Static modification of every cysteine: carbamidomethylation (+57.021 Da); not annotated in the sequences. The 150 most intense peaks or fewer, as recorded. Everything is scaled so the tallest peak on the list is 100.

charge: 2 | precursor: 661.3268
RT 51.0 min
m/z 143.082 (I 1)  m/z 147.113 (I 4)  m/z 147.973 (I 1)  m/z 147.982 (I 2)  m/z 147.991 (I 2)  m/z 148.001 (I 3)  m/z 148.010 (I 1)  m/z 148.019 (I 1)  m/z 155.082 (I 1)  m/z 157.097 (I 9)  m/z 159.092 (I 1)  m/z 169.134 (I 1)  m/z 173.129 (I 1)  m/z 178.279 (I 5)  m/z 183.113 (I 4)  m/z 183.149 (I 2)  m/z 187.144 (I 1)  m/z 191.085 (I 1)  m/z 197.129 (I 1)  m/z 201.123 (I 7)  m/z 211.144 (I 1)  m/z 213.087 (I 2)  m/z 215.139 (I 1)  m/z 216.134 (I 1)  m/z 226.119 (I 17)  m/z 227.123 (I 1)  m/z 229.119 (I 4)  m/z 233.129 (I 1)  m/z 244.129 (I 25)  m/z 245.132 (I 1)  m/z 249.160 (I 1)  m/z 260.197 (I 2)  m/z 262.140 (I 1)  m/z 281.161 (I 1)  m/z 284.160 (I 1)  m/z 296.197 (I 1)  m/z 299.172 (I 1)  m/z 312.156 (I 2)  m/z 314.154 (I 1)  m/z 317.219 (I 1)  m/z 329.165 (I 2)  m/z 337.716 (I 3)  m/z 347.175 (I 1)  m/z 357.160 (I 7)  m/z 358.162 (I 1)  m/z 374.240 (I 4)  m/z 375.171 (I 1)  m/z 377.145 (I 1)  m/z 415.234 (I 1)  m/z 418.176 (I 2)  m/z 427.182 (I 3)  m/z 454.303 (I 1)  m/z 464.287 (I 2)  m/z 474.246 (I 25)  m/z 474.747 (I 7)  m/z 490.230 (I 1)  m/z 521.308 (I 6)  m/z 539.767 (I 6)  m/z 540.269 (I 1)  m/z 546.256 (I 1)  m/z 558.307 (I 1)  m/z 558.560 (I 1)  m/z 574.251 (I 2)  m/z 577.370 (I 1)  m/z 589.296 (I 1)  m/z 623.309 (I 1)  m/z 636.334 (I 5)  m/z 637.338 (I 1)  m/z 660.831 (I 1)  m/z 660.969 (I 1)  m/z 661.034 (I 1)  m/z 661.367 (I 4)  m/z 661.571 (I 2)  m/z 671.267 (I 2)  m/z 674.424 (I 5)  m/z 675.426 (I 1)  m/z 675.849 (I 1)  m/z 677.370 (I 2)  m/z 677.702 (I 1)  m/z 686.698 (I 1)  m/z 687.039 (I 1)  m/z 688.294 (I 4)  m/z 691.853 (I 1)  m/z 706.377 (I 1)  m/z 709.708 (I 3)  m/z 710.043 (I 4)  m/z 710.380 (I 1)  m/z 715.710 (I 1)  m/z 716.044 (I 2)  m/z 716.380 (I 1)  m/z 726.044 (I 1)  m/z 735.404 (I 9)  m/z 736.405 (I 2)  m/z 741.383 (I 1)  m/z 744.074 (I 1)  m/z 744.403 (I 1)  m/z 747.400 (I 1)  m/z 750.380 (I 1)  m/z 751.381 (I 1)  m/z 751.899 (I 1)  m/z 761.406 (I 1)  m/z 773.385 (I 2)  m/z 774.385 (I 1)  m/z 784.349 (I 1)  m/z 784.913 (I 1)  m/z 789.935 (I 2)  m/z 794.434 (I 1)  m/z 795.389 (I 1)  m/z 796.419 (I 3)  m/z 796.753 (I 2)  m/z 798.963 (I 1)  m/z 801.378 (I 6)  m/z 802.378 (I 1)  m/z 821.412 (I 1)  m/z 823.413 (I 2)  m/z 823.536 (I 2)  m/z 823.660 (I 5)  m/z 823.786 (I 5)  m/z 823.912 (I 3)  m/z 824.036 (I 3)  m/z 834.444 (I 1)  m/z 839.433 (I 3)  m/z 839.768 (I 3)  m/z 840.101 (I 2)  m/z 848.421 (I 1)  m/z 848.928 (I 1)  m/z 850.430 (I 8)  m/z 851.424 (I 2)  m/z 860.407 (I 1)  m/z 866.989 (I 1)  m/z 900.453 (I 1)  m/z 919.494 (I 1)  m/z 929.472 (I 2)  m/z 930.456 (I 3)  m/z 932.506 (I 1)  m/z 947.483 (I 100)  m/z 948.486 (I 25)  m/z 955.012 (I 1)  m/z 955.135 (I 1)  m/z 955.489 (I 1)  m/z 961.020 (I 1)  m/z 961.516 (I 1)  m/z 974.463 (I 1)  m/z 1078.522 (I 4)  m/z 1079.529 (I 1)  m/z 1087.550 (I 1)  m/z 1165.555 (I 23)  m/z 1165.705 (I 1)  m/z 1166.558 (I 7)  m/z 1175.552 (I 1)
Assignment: [Carbamyl]-ISMPDVDFNLK [probable, 85%] or something unlisted [outside chance, 15%]
Mods: carbamylation on the N-terminus
Chemical formula: C58H92N14O19S
Bond coverage: 10 of 10
Residues whose order the peaks leave open: none
Peak assignments: 147.113: y1, 157.097: b1, 213.087: PD internal, 216.134: a2, 226.119: b2-H2O, 227.123: b2-H2O+i, 244.129: b2, 245.132: b2+i, 260.197: y2, 312.156: PDV internal, 347.175: a3, 357.160: b3-H2O, 358.162: b3-H2O+i, 374.240: y3, 375.171: b3, 377.145: DFN internal, 427.182: PDVD internal, 474.246: y8^2, 474.747: y8^2+i, 490.230: DFNL internal, 521.308: y4, 539.767: y9^2, 540.269: y9^2+i, 574.251: PDVDF internal, 636.334: y5, 637.338: y5+i, 688.294: PDVDFN internal, 735.404: y6, 736.405: y6+i, 850.430: y7, 929.472: y8-H2O, 930.456: y8-NH3, 947.483: y8, 948.486: y8+i, 1078.522: y9, 1079.529: y9+i, 1165.555: y10, 1166.558: y10+i

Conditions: Species in the dataset: Homo sapiens and Mus musculus. The sample: genotype: JMJD5 catalytically dead mutant. The proteins were cleaved with trypsin. Which instrument and fragmentation? Orbitrap Fusion Lumos and HCD.